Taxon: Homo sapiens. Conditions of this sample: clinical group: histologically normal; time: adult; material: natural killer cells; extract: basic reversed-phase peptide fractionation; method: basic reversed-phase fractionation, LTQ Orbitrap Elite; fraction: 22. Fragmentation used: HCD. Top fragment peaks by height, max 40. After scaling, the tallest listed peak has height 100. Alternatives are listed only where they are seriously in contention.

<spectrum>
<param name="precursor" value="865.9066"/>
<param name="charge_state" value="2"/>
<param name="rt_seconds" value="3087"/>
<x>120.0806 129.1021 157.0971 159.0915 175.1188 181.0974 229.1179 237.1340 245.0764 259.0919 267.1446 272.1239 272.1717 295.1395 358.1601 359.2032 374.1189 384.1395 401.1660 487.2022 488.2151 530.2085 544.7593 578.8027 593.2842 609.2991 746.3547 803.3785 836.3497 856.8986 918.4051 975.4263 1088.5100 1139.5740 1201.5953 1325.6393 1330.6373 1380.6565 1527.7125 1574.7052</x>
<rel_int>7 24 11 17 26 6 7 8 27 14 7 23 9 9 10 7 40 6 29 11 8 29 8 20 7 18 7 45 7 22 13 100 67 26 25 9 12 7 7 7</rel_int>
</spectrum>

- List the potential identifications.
  [+43.0058]-IDEELLGDGHSYSPR (confidence 99%)

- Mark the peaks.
  129.1021 a1
157.0971 b1
175.1188 y1
245.0764 DE internal
259.0919 EE internal
272.1239 b2
272.1717 y2
359.2032 y3
374.1189 DEE internal
401.1660 b3
487.2022 DEEL internal
488.2151 y9^2
530.2085 b4
544.7593 y10^2
609.2991 y5
746.3547 y6
803.3785 y7
856.8986 precursor-H2O^2
918.4051 y8
975.4263 y9
1088.5100 y10
1201.5953 y11
1330.6373 y12
1574.7052 y14

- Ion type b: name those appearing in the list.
  b1, b2, b3 and b4.

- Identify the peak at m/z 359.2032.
  The peak at m/z 359.2032 is assigned to y3, which represents the last 3 residues (SPR), charge 1+.

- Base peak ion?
  Peak at m/z 975.4263, assigned y9: the last 9 residues (GDGHSYSPR), charge 1+.

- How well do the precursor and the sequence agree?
  We calculate m/z 865.9026, so the error is +4.6 ppm.